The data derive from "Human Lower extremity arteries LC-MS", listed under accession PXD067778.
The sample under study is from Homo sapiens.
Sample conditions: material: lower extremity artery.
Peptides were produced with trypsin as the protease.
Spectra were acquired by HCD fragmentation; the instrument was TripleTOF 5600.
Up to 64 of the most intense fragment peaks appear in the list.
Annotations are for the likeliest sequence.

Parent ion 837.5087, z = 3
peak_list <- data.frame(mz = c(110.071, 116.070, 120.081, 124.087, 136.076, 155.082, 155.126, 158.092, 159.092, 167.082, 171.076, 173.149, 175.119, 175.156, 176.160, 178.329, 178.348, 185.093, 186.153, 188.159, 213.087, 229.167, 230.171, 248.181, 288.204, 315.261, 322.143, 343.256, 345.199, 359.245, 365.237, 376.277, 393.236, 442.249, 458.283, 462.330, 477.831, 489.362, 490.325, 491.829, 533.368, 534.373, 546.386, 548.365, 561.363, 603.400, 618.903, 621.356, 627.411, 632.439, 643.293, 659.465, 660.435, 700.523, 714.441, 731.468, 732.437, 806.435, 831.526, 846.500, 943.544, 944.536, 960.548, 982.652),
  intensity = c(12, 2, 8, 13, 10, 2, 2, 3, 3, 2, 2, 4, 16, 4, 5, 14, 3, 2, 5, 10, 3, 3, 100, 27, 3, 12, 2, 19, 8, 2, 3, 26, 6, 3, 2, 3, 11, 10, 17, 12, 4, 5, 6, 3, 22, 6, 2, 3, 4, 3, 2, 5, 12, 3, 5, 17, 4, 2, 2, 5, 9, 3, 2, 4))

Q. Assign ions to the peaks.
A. 376.277 y(1) | 489.362 y(2) | 546.386 y(3) | 659.465 y(4) | 831.526 y(6) | 960.548 y(7) | 343.256 b(1) | 700.523 b(2) | 982.652 b(5) | 491.829 b(5)²⁺ | 548.365 b(6)²⁺ | 627.411 b(8)²⁺ | 359.245 y(1)-NH3 | 943.544 y(7)-NH3 | 618.903 b(8)-NH3²⁺ | 315.261 a(1) | 230.171 cleaved tag

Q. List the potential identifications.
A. [TMT6plex]-LK[TMT6plex]GPQITGPSLEGDLGLK[TMT6plex] 0.99